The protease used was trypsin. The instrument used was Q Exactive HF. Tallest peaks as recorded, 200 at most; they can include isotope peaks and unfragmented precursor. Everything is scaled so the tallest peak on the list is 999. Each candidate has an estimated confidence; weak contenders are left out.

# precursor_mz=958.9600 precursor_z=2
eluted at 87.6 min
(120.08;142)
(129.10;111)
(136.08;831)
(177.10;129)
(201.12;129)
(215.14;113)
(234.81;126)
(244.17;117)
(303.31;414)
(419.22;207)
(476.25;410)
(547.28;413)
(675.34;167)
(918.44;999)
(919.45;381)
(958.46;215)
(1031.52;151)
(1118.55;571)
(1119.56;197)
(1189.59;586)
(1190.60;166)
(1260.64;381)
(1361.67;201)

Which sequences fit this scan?
GFYSTTAASIGWQAGGQSK - 0.99

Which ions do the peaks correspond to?
y4 (419.22); y5 (476.25); y6 (547.28); y7 (675.34); y9 (918.44); y10 (1031.52); y11 (1118.55); y12 (1189.59); y13 (1260.64); y14 (1361.67); y1-H2O (129.10); a2 (177.10); internal SI (201.12); imm F (120.08); imm Y (136.08); y9 13C (919.45); y11 13C (1119.56); y12 13C (1190.60)

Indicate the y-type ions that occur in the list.
y4, y5, y6, y7, y9, y10, y11, y12, y13 and y14.

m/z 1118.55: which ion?
The ion y11 gives the peak at m/z 1118.55; it corresponds to the last 11 residues (SIGWQAGGQSK), charge 1+.

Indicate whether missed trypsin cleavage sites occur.
Missed cleavages: none.